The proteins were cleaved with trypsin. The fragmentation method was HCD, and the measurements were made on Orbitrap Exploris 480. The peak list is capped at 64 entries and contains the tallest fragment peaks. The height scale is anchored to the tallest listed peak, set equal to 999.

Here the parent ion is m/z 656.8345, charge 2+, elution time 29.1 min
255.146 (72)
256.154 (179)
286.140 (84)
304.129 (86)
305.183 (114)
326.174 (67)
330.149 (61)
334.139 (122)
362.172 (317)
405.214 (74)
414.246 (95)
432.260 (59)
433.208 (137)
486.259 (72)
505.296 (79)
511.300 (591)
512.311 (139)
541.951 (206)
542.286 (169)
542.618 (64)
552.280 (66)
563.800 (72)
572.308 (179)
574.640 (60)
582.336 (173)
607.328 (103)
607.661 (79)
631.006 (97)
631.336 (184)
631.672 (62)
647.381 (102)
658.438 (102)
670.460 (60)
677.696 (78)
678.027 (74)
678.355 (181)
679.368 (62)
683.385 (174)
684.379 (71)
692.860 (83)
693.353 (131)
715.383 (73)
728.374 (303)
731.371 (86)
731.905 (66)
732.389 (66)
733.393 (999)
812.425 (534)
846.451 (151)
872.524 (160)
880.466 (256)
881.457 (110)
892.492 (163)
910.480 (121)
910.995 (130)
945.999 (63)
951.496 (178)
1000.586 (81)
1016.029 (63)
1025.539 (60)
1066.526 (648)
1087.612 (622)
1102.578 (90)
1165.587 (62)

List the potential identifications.
FVDAFPMTVTGK
Est. probability: 99%

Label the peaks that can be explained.
internal-VDA (286.140) | y3 (305.183) | internal-PMT (330.149) | internal-DAF (334.139) | b3 (362.172) | a4 (405.214) | b4 (433.208) | y5 (505.296) | y7-H2O (715.383) | y7 (733.393) | y8 (880.466) | y9 (951.496) | y10 (1066.526) | y11 (1165.587)
Likely interfering peptide: RGQGPETTIVHHAAPAPVAASVGVEYTAPAAPR, charge 5, m/z 656.55; its peaks: y4 (414.246) | y5 (511.300) | y6 (582.336) | y7 (683.385) | y8 (846.451)